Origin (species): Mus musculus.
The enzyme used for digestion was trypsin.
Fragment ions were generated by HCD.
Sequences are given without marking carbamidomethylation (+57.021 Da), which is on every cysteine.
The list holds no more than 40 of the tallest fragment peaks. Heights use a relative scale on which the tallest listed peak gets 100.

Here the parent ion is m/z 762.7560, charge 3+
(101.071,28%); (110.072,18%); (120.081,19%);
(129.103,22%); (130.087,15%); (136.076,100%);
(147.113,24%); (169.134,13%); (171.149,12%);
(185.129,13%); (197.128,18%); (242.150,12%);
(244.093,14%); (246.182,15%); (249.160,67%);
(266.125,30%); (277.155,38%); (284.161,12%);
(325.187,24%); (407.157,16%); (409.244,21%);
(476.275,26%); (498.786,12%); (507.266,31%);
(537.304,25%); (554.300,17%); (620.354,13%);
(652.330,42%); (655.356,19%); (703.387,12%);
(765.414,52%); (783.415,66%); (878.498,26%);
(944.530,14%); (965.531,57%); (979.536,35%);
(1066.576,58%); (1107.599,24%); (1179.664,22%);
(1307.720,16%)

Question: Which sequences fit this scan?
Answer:
#1 YLLQHQPVQLTSLLDQYVK: 99%

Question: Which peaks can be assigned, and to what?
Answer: 101.071 is imm Q | 110.072 is imm H | 129.103 is y1-18 | 130.087 is y1-17 | 136.076 is imm Y | 147.113 is y1 | 169.134 is internal-PV-28 | 197.128 is internal-PV | 242.150 is internal-LQ | 244.093 is internal-DQ | 246.182 is y2 | 249.160 is a2 | 266.125 is internal-QH | 277.155 is b2 | 325.187 is internal-QPV | 407.157 is internal-DQY | 409.244 is y3 | 507.266 is internal-LQHQ | 537.304 is y4 | 554.300 is b9^2+ | 652.330 is y5 | 655.356 is b5 | 765.414 is y6 | 783.415 is b6 | 878.498 is y7 | 965.531 is y8 | 979.536 is b8 | 1066.576 is y9 | 1107.599 is b9 | 1179.664 is y10 | 1307.720 is y11

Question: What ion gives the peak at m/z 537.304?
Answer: Identity of m/z 537.304: y4 - the last 4 residues (QYVK), charge 1+.

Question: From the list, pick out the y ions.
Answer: y1, y2, y3, y4, y5, y6, y7, y8, y9, y10 and y11.

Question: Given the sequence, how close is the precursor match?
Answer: +1.8 ppm, based on a calculated m/z of 762.7546.

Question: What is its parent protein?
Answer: Large ribosomal subunit protein uL10m (Mrpl10, Q3TBW2), residues 220 to 238.